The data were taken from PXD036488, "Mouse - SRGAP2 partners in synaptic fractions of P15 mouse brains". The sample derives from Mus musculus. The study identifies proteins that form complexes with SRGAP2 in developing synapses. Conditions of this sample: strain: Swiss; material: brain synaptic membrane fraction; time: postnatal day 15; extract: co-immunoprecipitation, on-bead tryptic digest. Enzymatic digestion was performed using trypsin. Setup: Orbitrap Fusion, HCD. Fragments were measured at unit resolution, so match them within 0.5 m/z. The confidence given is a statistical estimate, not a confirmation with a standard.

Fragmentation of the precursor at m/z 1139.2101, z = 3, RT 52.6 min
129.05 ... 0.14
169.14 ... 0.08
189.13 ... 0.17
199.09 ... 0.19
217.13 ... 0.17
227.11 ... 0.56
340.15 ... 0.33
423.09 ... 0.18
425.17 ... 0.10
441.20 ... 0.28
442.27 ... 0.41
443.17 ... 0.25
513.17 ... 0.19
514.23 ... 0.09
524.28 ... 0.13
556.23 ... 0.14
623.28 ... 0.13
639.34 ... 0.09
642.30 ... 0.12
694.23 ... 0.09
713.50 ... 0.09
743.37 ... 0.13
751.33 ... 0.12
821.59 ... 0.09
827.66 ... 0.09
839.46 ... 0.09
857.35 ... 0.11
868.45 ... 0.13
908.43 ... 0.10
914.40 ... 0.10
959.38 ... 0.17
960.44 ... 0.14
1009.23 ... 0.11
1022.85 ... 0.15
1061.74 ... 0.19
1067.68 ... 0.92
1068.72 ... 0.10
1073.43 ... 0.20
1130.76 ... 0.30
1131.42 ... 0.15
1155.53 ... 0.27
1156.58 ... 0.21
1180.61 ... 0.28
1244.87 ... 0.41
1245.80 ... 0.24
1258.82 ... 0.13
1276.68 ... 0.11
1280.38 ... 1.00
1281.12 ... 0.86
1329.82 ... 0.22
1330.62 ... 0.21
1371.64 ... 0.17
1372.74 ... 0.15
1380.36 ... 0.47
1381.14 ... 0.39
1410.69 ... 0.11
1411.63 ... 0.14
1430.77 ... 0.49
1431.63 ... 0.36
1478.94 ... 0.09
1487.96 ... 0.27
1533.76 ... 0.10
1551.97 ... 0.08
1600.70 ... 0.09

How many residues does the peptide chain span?
32 residues in total.

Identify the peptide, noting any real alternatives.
{"SEPELTTVAEVDESNGEEKSEPVSETEAPVVK": "near certain"}

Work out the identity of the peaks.
y24 2+ at 1280.38, y27 2+ at 1430.77, y26 2+ at 1380.36, y23 2+ at 1244.87, y4 at 442.27, y21 2+ at 1130.76, y11 at 1155.53, b28 2+ at 1487.96, y25 2+ at 1329.82, y20 2+ at 1073.43, b2-H2O at 199.09, a2 at 189.13, b2 at 217.13, y13 at 1371.64, y9 or b18 2+ at 959.38, b19 2+ at 1022.85, b21 2+ at 1131.42, y13 iso1 at 1372.74, y1-H2O at 129.05, b5 at 556.23, y7 at 743.37, y6 at 642.30, b8 at 857.35, y17 2+ at 908.43, b4-H2O at 425.17, b8-H2O at 839.46, y30 2+ at 1600.70, b6-H2O at 639.34, y29 2+ at 1551.97